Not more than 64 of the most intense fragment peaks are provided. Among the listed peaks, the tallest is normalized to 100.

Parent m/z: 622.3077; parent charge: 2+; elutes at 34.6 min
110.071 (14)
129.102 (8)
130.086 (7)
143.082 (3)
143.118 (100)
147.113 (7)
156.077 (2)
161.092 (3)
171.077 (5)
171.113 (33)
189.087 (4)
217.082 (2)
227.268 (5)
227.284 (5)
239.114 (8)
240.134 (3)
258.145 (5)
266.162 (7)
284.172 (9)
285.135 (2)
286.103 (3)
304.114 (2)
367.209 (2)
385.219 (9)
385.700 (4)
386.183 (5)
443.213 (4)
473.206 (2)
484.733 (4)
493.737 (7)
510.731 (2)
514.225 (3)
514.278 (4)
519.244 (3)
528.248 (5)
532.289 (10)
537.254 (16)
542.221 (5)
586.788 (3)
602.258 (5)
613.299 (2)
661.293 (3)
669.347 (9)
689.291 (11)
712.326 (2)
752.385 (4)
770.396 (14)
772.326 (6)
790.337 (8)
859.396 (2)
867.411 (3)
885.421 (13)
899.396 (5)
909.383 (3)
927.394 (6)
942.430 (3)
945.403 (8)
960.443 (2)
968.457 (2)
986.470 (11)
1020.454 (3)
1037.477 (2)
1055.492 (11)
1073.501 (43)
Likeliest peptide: AVSTDTHFTHK
Chance of being right: 99%
Modified residues: none
Theoretical neutral mass: 1242.5993 Da
Mass error: +1.2 ppm
Share of listed intensity explained: 82%
Backbone bonds with an ion: 10 of 10
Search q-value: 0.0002
Observed mass: 1242.601 Da
Order not fixed by the main ion series: none
Fragment matches:
mz,ion
110.071,immonium H
129.102,y1-H2O
130.086,y1-NH3
143.118,a2
147.113,y1
161.092,int(ST-CO)
171.077,int(ST-H2O)
171.113,b2
189.087,int(ST)
217.082,int(TD)
239.114,int(TH)
240.134,b3-H2O
258.145,b3
266.162,y2-H2O
284.172,y2
285.135,int(HF)
286.103,int(STD-H2O)
304.114,int(STD)
367.209,y3-H2O
385.219,y3
385.700,y6++
386.183,int(THF)
443.213,y7++
484.733,y8-H2O++
493.737,y8++
514.278,y4-H2O
528.248,y9-H2O++
532.289,y4
537.254,y9++
586.788,y10++
613.299,parent-H2O++
669.347,y5
712.326,b7
752.385,y6-H2O
770.396,y6
859.396,b8
867.411,y7-H2O
885.421,y7
942.430,b9-H2O
960.443,b9
968.457,y8-H2O
986.470,y8
1055.492,y9-H2O
1073.501,y9

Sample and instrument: The protein sample was treated with trypsin for digestion. These are HCD spectra.